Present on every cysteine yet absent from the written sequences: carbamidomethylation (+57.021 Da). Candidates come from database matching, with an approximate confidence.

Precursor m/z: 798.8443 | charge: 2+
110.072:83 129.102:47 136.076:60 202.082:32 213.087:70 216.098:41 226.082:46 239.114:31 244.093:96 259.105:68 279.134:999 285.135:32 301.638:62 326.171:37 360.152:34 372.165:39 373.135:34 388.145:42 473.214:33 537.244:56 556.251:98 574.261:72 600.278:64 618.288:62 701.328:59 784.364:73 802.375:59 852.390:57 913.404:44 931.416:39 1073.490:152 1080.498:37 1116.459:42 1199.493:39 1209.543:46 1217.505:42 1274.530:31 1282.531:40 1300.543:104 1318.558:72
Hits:
  GSNEEDLSFHTTPY (almost certain, 99%)
Modifications: none | Calculated mass: 1595.6740 Da | Mass error: +0.0 ppm | Share of listed intensity explained: 70% | Bond coverage: 8 of 13 | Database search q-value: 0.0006 | Precursor neutral mass: 1595.674 Da | Order taken from the database: G1-N3, D6-L7, S8-F9, P13-Y14
Assigned peaks: immonium H at 110.072, immonium Y at 136.076, internal-SN at 202.082, internal-NE-CO at 216.098, internal-NE-H2O at 226.082, internal-HT at 239.114, internal-NE at 244.093, b(3) at 259.105, y(2) at 279.134, internal-FH at 285.135, a(4) at 360.152, internal-SFH at 372.165, internal-NEE at 373.135, b(4) at 388.145, internal-SFHT at 473.214, y(5)-H2O at 600.278, y(5) at 618.288, y(7) at 852.390, y(9) at 1080.498, b(10) at 1116.459, b(11)-H2O at 1199.493, y(10) at 1209.543, b(11) at 1217.505, b(12)-H2O at 1300.543, b(12) at 1318.558

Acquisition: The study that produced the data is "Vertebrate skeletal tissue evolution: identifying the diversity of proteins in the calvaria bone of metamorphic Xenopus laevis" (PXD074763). The biological material was derived from Xenopus laevis. The sample: material: calvaria bone (frontoparietal); time: stage NF60 (metamorphic tadpole). enzyme=trypsin. Spectrometer: Q Exactive HF-X. Processing: isotope clusters collapsed and converted to charge 1; other peaks left as measured.